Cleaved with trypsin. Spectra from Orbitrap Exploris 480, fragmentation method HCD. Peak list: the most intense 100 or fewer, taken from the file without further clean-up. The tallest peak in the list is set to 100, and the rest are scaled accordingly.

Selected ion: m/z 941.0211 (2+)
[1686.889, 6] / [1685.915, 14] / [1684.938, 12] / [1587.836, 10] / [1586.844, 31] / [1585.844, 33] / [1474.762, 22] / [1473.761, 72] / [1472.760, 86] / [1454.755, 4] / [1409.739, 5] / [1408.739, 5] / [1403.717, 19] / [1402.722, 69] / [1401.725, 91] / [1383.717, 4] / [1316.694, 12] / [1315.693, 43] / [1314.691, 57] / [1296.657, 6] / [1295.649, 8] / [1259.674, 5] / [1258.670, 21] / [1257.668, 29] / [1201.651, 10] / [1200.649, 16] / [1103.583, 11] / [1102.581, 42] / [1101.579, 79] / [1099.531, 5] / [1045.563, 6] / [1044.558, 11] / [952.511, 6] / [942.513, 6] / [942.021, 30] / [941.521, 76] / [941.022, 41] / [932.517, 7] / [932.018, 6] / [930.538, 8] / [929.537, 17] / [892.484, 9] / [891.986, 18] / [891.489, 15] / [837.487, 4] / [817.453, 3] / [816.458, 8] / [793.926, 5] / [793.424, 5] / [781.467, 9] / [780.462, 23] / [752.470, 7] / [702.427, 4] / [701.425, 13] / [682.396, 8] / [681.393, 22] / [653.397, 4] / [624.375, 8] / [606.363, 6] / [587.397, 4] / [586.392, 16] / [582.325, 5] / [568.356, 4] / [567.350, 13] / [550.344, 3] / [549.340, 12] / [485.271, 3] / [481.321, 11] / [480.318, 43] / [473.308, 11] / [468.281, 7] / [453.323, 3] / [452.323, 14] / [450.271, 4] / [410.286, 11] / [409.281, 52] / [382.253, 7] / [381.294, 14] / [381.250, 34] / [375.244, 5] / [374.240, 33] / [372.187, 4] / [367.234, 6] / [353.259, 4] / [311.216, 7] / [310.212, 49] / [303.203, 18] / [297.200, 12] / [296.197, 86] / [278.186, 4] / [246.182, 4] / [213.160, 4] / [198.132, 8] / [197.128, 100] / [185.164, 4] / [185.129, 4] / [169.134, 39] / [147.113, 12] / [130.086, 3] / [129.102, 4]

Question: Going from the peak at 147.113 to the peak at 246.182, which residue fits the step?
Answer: A gap of 99.069 fits valine (V), residue mass 99.068.

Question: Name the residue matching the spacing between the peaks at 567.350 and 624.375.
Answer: The gap is 57.025, which matches glycine (G), residue mass 57.021.

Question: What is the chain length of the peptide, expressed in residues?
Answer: The peptide is 20 residues long.

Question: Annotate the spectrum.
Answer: y1-18 129.102, y1-17 130.086, y1 147.113, a2 169.134, internal IA 185.129, internal VI-28 185.164, b2 197.128, b2 isotope 198.132, internal VI 213.160, y2 246.182, b3-18 278.186, b3 296.197, b3 isotope 297.200, y3 303.203, internal PVI 310.212, internal PVI isotope 311.216, y4 374.240, y4 isotope 375.244, internal PVIA 381.250, internal PVIA isotope 382.253, b4 409.281, b4 isotope 410.286, a5 452.323, a5 isotope 453.323, internal PVIAS 468.281, y5 473.308, b5 480.318, b5 isotope 481.321, b6-18 549.340, b6-18 isotope 550.344, b6 567.350, b6 isotope 568.356, y6 586.392, y6 isotope 587.397, b7-18 606.363, b7 624.375, a8 653.397, b8 681.393, b8 isotope 682.396, y7 701.425, y7 isotope 702.427, a9 752.470, b9 780.462, b9 isotope 781.467, y17^2+ 793.424, y17^2+ isotope 793.926, b10 837.487, y19^2+ 891.489, y19^2+ isotope 891.986, y19^2+ 2nd isotope 892.484, y9 929.537, y9 isotope 930.538, prec-18^2+ 932.018, prec-18^2+ isotope 932.517, prec^2+ 941.022, prec^2+ isotope 941.521, prec^2+ 2nd isotope 942.021, b11 952.511, y10 1044.558, y10 isotope 1045.563, y11 1101.579, y11 isotope 1102.581, y11 2nd isotope 1103.583, y12 1200.649, y12 isotope 1201.651, y13 1257.668, y13 isotope 1258.670, y13 2nd isotope 1259.674, b14 1295.649, b14 isotope 1296.657, y14 1314.691, y14 isotope 1315.693, y14 2nd isotope 1316.694, y15-18 1383.717, y15 1401.725, y15 isotope 1402.722, y15 2nd isotope 1403.717, b15 1408.739, b15 isotope 1409.739, y16-18 1454.755, y16 1472.760, y16 isotope 1473.761, y16 2nd isotope 1474.762, y17 1585.844, y17 isotope 1586.844, y17 2nd isotope 1587.836

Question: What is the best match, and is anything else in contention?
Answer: VPVIASGGVGDLDDLVAGVK
Probability: 0.99

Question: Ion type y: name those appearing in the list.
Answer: y1, y2, y3, y4, y5, y6, y7, y9, y10, y11, y12, y13, y14, y15, y16, y17 and y19.

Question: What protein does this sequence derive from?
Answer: Imidazole glycerol phosphate synthase subunit HisF (hisF, Q1MNF7, Rhizobium johnstonii), residues 206 to 225; number of other genes with the same peptide: 1.

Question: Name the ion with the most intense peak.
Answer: mz=197.128; ion=b2; description=the first 2 residues (VP), charge 1+

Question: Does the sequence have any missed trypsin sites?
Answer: There are none.